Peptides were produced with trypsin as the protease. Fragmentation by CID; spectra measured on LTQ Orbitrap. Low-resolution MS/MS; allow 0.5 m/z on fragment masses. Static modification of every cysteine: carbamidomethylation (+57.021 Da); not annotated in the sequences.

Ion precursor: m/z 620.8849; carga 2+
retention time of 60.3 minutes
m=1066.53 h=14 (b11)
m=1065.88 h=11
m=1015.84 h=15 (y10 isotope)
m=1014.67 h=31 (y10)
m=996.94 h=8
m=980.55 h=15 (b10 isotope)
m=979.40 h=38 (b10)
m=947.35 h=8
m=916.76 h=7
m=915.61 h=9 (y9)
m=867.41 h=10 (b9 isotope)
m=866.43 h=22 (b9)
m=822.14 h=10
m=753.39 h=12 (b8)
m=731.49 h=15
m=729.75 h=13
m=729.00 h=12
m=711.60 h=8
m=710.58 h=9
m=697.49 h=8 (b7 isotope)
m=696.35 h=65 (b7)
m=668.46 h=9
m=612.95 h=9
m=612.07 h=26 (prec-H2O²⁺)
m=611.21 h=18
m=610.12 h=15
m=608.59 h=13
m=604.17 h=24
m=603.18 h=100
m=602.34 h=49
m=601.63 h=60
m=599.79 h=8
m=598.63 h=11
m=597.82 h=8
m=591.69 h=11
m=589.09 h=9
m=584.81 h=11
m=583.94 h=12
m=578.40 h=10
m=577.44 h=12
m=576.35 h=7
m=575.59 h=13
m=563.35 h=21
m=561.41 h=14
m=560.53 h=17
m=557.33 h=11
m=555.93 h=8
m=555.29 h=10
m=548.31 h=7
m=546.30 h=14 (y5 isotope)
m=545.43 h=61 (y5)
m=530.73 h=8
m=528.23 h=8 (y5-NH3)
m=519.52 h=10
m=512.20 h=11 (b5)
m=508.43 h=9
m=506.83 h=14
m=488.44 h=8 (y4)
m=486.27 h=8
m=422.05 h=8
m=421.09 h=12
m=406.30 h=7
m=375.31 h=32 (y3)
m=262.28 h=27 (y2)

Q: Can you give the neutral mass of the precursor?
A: 1239.755 Da, where the mass equals 2 times (m/z − 1.00728).

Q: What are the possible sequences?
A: LLVDAIAGLLSR, 0.99

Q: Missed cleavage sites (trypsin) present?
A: Zero.

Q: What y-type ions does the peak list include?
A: y2, y3, y4, y5, y9 and y10.

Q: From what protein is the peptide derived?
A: TOG domain-containing protein (Tb10.389.0150, Q388R9), residues 935 to 946.

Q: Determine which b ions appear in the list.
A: b5, b7, b8, b9, b10 and b11.